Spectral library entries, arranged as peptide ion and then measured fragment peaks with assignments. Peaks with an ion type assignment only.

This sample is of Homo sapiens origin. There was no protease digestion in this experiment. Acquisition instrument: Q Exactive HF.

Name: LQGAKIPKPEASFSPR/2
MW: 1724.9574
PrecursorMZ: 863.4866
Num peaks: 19
225.12 3 b2-NH3
242.15 9 b2
299.17 10 b3
342.21 4 a4
370.21 13 b4
481.28 4 b5-NH3
498.30 12 b5
593.38 14 b6-H2O
594.37 7 b6-NH3
611.39 35 b6
664.33 4 y6
742.92 5 y14^2
854.96 5 prec-NH3^2
890.44 14 y8
1018.52 3 y9
1115.59 100 y10
1228.67 14 y11
1356.76 4 y12
1484.82 4 y14
Confidence in the match: 0.99

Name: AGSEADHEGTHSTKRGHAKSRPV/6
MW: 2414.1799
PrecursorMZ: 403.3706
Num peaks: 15
441.92 37 y12^3
458.27 67 y4
487.61 19 y13^3
540.30 33 y15^3
568.34 23 y10^2
583.31 29 y16^3
583.65 42 y16^3 M+1
586.37 25 y5
618.87 37 y11^2
629.01 19 y17^3
653.87 19 y12-NH3^2
662.39 100 y12^2
667.35 25 y18^3
691.02 18 y19^3
809.94 15 y15^2
Confidence in the match: 0.99